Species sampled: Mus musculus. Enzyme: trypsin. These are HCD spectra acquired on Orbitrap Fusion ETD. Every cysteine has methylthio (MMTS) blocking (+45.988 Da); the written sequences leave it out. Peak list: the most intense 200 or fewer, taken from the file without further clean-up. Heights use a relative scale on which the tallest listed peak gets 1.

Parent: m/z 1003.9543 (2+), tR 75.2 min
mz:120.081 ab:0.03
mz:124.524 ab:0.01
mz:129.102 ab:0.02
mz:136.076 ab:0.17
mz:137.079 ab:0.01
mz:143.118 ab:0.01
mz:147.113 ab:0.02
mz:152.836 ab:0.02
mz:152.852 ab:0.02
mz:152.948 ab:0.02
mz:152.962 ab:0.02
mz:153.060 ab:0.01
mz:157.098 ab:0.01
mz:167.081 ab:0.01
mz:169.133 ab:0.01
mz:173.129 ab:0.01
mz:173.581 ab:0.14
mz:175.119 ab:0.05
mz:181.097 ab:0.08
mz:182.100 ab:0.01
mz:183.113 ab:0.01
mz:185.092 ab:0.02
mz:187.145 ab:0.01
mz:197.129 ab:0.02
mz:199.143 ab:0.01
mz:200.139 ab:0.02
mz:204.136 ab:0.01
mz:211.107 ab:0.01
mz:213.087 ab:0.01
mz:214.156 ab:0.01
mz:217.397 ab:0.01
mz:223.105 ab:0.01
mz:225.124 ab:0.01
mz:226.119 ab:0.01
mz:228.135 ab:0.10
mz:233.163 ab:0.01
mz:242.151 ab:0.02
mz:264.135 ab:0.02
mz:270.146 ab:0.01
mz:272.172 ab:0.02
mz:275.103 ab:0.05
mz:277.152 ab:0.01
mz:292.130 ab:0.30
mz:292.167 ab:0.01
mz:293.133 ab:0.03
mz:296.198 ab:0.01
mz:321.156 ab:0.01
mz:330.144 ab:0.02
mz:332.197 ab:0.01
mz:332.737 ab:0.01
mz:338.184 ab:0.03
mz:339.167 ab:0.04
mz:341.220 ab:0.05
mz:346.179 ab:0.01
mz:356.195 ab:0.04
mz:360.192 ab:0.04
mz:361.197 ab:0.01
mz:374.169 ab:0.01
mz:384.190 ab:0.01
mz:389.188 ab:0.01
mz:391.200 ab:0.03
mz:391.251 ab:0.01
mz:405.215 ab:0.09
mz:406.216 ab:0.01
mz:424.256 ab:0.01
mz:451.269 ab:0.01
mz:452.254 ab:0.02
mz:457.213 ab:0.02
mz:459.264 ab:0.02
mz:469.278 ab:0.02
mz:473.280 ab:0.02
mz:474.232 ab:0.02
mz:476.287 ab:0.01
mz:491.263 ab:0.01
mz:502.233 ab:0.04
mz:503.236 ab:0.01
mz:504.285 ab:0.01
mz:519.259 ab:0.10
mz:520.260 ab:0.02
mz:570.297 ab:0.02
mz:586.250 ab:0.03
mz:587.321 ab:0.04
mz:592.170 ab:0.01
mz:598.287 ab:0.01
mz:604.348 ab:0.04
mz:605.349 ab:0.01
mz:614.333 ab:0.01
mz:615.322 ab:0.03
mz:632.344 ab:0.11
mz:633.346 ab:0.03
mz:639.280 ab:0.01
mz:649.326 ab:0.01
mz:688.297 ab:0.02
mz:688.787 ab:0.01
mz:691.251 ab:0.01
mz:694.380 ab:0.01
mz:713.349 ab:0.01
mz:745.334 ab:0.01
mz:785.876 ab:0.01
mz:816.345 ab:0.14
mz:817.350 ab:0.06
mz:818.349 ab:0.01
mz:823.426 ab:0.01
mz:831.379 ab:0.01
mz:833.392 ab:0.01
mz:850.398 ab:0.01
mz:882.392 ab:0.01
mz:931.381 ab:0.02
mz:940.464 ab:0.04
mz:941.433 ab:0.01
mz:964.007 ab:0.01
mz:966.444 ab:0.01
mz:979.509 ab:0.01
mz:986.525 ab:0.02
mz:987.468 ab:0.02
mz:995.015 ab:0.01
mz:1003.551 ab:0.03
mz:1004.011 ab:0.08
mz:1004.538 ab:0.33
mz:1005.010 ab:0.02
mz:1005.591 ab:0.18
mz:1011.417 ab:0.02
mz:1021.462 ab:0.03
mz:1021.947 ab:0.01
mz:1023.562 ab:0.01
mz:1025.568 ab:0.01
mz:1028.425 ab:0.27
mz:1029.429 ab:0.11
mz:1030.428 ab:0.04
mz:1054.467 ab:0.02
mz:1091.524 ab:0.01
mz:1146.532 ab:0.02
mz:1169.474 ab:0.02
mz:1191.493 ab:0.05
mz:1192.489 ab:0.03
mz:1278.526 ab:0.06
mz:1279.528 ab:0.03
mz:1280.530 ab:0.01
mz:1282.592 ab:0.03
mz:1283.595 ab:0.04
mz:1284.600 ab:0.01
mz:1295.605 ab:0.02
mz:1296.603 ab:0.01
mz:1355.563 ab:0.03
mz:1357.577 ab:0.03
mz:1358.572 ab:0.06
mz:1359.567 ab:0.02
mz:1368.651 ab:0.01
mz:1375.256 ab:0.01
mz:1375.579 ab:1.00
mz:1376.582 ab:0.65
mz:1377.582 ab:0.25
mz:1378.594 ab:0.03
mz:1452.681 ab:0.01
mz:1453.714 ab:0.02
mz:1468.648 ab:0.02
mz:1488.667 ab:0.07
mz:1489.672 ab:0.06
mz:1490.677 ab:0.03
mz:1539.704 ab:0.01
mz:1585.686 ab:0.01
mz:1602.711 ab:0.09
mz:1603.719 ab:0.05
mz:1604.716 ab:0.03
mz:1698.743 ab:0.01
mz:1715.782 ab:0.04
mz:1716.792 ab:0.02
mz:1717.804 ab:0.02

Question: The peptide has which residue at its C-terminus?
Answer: The residue is arginine (R).

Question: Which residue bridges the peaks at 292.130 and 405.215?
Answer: They sit 113.085 apart, and that matches leucine or isoleucine (L/I) (residue mass 113.084).

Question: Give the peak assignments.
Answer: 175.119 (y1 +R), 338.184 (y2 +Y), 586.250 (y4 +CV), 816.345 (y6 +TE), 931.381 (y7 +D), 1028.425 (y8 +P), 1191.493 (y9 +Y), 1278.526 (y10 +S), 1375.579 (y11 +P), 688.297 (y11++), 1488.667 (y12 +L), 1602.711 (y13 +N), 1715.782 (y14 +L), 292.130 (b2 +YQ), 405.215 (b3 +L), 519.259 (b4 +N), 632.344 (b5 +L), 979.509 (b8 +PSY), 321.156 (y2-NH3), 1011.417 (y8-NH3), 1357.577 (y11-H2O), 1358.572 (y11-NH3), 1585.686 (y13-NH3), 1698.743 (y14-NH3), 275.103 (b2-NH3), 502.233 (b4-NH3), 614.333 (b5-H2O), 615.322 (b5-NH3), 264.135 (a2), 491.263 (a4), 604.348 (a5), 157.098 (internal-PS-CO), 167.081 (internal-PS-H2O), 185.092 (internal-PS), 200.139 (internal-LN-CO), 213.087 (internal-PD), 214.156 (internal-QL-CO), 228.135 (internal-LN), 242.151 (internal-QL), 341.220 (internal-LNL), 356.195 (internal-QLN), 469.278 (internal-QLNL), 691.251 (internal-PDTECV), 136.076 (immonium Y), 137.079 (immonium Y isotope), 293.133 (b2 isotope), 406.216 (b3 isotope), 503.236 (b4-NH3 isotope), 520.260 (b4 isotope), 605.349 (a5 isotope), 633.346 (b5 isotope), 817.350 (y6 isotope), 818.349 (y6 2nd isotope), 1029.429 (y8 isotope), 1030.428 (y8 2nd isotope), 1192.489 (y9 isotope), 1279.528 (y10 isotope), 1280.530 (y10 2nd isotope), 1359.567 (y11-NH3 isotope), 1376.582 (y11 isotope), 1377.582 (y11 2nd isotope), 1378.594 (y11 3rd isotope), 1489.672 (y12 isotope), 1490.677 (y12 2nd isotope), 1603.719 (y13 isotope), 1604.716 (y13 2nd isotope), 1716.792 (y14 isotope), 1717.804 (y14 2nd isotope)

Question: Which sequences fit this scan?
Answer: YQLNLPSYPDTECVYR (confident)